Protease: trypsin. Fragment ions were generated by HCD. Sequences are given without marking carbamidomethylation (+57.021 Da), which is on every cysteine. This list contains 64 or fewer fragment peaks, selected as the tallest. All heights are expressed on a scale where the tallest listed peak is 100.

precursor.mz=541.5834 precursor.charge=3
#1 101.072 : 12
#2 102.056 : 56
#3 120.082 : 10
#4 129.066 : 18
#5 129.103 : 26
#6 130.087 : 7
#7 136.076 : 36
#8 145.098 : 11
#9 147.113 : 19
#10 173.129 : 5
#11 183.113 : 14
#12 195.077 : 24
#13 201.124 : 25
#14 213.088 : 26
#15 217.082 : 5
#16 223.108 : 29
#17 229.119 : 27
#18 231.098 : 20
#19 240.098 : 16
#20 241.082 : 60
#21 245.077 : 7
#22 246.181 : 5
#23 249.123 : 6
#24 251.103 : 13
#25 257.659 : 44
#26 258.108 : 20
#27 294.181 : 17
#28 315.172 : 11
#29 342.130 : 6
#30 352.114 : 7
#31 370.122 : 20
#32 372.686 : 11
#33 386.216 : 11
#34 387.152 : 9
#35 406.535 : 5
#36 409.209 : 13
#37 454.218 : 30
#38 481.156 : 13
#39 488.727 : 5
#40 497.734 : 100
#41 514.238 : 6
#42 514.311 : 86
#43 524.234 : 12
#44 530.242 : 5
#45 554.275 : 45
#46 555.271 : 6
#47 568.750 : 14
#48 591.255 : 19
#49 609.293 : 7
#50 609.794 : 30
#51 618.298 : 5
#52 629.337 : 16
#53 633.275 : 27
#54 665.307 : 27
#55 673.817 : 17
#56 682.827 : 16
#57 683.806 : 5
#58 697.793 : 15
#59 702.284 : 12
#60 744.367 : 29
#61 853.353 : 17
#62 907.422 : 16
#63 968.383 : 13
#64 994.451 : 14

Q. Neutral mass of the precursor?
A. 1621.728 Da, the result of (m/z minus 1.00728) times 3.

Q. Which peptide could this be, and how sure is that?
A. {"EEEQLSYDDPNRK": 0.99}

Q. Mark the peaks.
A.
- y8^2, 497.73
- y4, 514.31
- b2-H2O, 241.08
- a1, 102.06
- y9^2, 554.28
- y4^2, 257.66
- Y immonium, 136.08
- y7^2, 454.22
- y10-NH3^2, 609.79
- internal SY-CO, 223.11
- y6, 744.37
- y1-H2O, 129.10
- internal DP, 213.09
- internal LS, 201.12
- a2, 231.10
- b3-H2O, 370.12
- internal EQ, 258.11
- y1, 147.11
- y11-H2O^2, 673.82
- y11^2, 682.83
- internal EQ-H2O, 240.10
- y5, 629.34
- y7, 907.42
- internal LS-H2O, 183.11
- internal SYDD, 481.16
- internal SY, 251.10
- Q immonium, 101.07
- y6^2, 372.69
- y5^2, 315.17
- internal EEQ, 387.15
- y1-NH3, 130.09
- internal LS-CO, 173.13
- y8-H2O^2, 488.73

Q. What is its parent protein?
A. Intraflagellar transport protein 70A (IFT70A, Q86WT1), residues 527 to 539.

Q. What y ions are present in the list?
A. y1, y4, y5, y6, y7, y8, y9 and y11.

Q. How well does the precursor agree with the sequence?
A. Expected m/z 541.5813; deviation +3.9 ppm.

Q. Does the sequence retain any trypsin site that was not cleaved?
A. Yes; the enzyme missed 1, after R12.